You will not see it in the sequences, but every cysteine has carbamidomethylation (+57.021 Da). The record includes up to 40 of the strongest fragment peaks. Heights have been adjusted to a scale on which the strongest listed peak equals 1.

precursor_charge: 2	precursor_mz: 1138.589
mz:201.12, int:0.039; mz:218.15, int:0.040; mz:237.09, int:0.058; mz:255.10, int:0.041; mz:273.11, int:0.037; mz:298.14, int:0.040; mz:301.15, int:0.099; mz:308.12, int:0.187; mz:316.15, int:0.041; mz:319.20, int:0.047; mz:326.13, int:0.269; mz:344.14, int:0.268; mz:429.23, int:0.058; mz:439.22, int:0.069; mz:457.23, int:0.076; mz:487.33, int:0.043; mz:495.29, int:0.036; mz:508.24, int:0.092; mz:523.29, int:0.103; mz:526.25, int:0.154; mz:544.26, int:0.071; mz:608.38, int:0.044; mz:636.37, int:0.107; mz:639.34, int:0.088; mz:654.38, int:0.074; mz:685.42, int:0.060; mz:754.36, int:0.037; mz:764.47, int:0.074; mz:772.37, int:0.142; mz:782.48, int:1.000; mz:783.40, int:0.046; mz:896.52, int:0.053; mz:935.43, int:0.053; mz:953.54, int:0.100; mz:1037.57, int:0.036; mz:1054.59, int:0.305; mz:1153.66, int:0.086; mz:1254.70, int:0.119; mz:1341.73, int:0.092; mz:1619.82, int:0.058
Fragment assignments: 782.48 is y8, 1054.59 is y11, 326.13 is b3-H2O, 344.14 is b3, 526.25 is b5-H2O, 772.37 is b7, 1254.70 is y13, 523.29 is internal PPTGGL, 953.54 is y10, 1341.73 is y14, 639.34 is b6-H2O, 1153.66 is y12, 457.23 is b4, 764.47 is y8-H2O, 544.26 is b5, 439.22 is b4-H2O, 685.42 is y7, 1619.82 is y16, 429.23 is a4, 935.43 is b8, 896.52 is y9, 487.33 is y5, 316.15 is a3, 255.10 is b2-H2O, 201.12 is internal LS, 273.11 is b2, 754.36 is b7-H2O, 1037.57 is y11-NH3
Proposed peptide: (+42.01)-ETALSLDYSTVTGNPPTGGLLK
Probability: 0.85
Elemental formula: C100H162N24O36 | Bonds covered: 15 of 21

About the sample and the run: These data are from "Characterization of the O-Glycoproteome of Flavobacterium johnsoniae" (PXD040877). The sample is from Flavobacterium johnsoniae UW101. Sample details: strain: UW101; extract: SDS-PAGE gel bands, trypsin digest. The protease here was trypsin. MS instrument: Orbitrap Fusion Lumos.